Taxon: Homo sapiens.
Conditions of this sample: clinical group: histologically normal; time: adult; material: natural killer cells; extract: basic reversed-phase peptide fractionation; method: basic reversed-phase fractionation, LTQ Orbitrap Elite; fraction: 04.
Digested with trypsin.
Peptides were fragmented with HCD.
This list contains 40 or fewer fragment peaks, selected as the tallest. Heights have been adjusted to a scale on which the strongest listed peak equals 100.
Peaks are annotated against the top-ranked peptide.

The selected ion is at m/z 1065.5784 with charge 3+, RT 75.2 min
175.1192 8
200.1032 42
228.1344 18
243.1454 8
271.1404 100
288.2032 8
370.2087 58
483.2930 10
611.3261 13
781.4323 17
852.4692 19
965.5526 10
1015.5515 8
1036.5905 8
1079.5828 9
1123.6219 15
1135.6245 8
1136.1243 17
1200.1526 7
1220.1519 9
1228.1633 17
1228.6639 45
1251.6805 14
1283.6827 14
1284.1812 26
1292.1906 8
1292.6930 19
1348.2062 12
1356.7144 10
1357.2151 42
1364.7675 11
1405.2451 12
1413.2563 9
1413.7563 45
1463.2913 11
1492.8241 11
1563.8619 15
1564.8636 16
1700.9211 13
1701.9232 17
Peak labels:
| m/z | ion |
|---|---|
| 175.1192 | y1 |
| 288.2032 | y2 |
| 611.3261 | y5 |
| 781.4323 | y7 |
| 852.4692 | y8 |
| 965.5526 | y9 |
| 1036.5905 | y10 |
| 1123.6219 | y11 |
| 1251.6805 | y12 |
| 1364.7675 | y13 |
| 1492.8241 | y14 |
| 1563.8619 | y15 |
| 1700.9211 | y16 |
| 1135.6245 | y21++ |
| 1228.1633 | y23++ |
| 1292.1906 | y24++ |
| 1356.7144 | y25++ |
| 1413.2563 | y26++ |
| 200.1032 | b2 |
| 271.1404 | b3 |
| 370.2087 | b4 |
| 483.2930 | b5 |
| 1292.6930 | b25++ |
| 1348.2062 | y25-NH3++ |
| 1283.6827 | b25-H2O++ |
| 1284.1812 | b25-NH3++ |
| 243.1454 | a3 |
| 228.1344 | internal GAV |
| 1136.1243 | y21++ M+1 |
| 1228.6639 | y23++ M+1 |
| 1564.8636 | y15 M+1 |
| 1701.9232 | y16 M+1 |
Suggested sequence: (carb)-VGAVLEQGQLQNTLHAQLQSALAGLGHEIR
Certainty: 99%
Runners-up: none
Modifications: carbamylation on the N-terminus | Molecular formula: C137H228N44O44 | Calculated monoisotopic mass: 3193.6956 Da | Precursor mass error: +5.6 ppm | Explained intensity: 81% | Protein match: Protein unc-13 homolog D (UNC13D, Q70J99) | Precursor neutral mass: 3193.713 Da | Order not fixed by the main ion series: V1-G2, G8-Q9, L10-L14, G24-L25, G26-E28